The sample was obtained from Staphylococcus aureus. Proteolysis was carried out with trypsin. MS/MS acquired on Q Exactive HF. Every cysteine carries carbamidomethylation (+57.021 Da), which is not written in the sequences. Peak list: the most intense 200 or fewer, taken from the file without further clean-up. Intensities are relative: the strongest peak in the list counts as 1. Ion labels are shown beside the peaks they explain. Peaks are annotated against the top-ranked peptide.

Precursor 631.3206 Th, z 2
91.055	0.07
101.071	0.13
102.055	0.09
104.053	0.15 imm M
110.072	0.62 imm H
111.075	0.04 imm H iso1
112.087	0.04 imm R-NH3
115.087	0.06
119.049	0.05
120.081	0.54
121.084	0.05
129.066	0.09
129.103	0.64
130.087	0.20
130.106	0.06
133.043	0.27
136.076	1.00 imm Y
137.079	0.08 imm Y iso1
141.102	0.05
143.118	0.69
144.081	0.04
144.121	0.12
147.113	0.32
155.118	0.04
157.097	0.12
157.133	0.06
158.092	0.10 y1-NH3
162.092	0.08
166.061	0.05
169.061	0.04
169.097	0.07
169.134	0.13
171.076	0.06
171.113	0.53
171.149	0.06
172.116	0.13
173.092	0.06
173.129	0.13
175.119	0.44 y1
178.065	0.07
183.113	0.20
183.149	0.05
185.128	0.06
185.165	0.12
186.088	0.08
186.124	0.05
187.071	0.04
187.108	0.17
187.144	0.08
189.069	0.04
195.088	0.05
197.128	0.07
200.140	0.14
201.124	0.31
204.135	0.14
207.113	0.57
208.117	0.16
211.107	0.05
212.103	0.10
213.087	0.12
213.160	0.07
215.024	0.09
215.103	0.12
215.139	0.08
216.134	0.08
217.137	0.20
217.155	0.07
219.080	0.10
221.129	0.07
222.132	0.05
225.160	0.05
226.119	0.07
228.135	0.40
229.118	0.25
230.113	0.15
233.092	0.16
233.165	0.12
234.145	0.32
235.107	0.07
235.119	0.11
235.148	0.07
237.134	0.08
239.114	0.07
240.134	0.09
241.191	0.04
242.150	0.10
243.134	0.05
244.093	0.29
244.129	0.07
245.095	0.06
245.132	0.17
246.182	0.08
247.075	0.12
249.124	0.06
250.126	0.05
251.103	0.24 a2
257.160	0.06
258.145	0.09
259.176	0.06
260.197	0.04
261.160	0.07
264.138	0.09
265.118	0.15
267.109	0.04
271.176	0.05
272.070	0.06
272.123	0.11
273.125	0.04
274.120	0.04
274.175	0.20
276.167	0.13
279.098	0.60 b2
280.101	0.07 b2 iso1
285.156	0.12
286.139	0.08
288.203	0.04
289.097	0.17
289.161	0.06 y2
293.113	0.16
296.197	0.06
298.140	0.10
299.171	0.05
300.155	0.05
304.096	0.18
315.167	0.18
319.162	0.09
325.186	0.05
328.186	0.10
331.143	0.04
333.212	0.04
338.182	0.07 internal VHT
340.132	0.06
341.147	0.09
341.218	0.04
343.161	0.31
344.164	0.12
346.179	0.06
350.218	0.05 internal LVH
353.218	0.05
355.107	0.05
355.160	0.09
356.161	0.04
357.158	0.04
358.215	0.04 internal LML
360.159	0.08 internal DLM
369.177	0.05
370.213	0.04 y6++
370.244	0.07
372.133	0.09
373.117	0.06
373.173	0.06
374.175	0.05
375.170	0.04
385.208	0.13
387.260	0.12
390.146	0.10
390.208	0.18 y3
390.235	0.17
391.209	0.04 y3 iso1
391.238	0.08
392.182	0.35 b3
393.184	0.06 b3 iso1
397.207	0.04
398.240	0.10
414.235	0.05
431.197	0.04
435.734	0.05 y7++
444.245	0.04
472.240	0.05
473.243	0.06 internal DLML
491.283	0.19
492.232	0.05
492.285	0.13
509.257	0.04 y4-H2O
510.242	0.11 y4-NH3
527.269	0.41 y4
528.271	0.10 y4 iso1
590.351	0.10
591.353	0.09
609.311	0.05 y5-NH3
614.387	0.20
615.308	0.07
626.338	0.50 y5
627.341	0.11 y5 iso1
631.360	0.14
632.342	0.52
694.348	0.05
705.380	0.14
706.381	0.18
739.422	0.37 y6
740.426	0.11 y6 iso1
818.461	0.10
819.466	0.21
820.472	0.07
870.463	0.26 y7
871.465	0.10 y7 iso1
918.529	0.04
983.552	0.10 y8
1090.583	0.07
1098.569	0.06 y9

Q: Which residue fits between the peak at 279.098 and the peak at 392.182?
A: Measured gap 113.084 versus residue mass 113.084: a match to leucine or isoleucine (L/I).

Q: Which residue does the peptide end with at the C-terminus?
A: Residue: arginine (R).

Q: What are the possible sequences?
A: YDLMLVHTNR - 98%

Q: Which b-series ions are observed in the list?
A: b2 and b3.

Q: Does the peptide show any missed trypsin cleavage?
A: None were missed.

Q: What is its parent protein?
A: DUF3055 domain-containing protein (BN1321_190049, A0A0U1MI99), residues 27 to 36 (shared; other genes: 3).